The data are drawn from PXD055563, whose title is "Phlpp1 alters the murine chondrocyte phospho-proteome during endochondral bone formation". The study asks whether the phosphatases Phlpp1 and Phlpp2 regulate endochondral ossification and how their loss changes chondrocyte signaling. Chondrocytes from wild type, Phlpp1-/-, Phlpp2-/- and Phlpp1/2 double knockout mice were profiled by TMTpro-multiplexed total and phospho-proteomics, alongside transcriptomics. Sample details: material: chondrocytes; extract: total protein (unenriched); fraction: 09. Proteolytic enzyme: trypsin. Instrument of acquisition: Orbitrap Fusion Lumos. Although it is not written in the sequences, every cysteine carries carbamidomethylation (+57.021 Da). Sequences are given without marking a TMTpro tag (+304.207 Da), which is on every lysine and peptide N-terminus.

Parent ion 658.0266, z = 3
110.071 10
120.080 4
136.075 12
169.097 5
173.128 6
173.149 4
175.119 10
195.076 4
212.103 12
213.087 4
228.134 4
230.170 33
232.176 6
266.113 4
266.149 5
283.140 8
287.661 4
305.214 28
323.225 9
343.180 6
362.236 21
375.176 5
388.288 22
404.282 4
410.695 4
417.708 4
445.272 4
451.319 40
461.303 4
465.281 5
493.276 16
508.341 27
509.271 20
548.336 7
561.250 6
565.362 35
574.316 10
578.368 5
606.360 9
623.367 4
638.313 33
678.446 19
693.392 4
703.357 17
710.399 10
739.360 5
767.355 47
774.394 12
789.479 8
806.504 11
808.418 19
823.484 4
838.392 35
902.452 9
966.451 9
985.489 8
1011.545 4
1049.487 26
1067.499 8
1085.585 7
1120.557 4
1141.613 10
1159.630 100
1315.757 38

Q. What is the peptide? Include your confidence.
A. {"GM[Oxidation]EEAQTVQLNK": 0.99}

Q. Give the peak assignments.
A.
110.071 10 n/a
120.080 4 n/a
136.075 12 n/a
169.097 5 n/a
173.128 6 n/a
173.149 4 n/a
175.119 10 n/a
195.076 4 n/a
212.103 12 n/a
213.087 4 n/a
228.134 4 n/a
230.170 33 n/a
232.176 6 n/a
266.113 4 n/a
266.149 5 n/a
283.140 8 n/a
287.661 4 n/a
305.214 28 intact tag
323.225 9 n/a
343.180 6 n/a
362.236 21 b1
375.176 5 n/a
388.288 22 n/a
404.282 4 n/a
410.695 4 n/a
417.708 4 n/a
445.272 4 b2-CH4SO
451.319 40 y1
461.303 4 n/a
465.281 5 n/a
493.276 16 n/a
508.341 27 n/a
509.271 20 b2
548.336 7 y2-NH3
561.250 6 n/a
565.362 35 y2
574.316 10 b3-CH4SO
578.368 5 n/a
606.360 9 n/a
623.367 4 n/a
638.313 33 b3
678.446 19 y3
693.392 4 n/a
703.357 17 b4-CH4SO
710.399 10 n/a
739.360 5 a4
767.355 47 b4
774.394 12 b5-CH4SO
789.479 8 y4-NH3
806.504 11 y4
808.418 19 n/a
823.484 4 n/a
838.392 35 b5
902.452 9 b6-CH4SO
966.451 9 b6
985.489 8 n/a
1011.545 4 n/a
1049.487 26 b7-H2O
1067.499 8 b7
1085.585 7 n/a
1120.557 4 n/a
1141.613 10 n/a
1159.630 100 n/a
1315.757 38 n/a

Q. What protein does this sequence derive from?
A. Vacuolar protein sorting-associated protein 37B (Vps37b, Q8R0J7), residues 34 to 45.

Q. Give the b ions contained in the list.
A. b1, b2, b3, b4, b5, b6 and b7.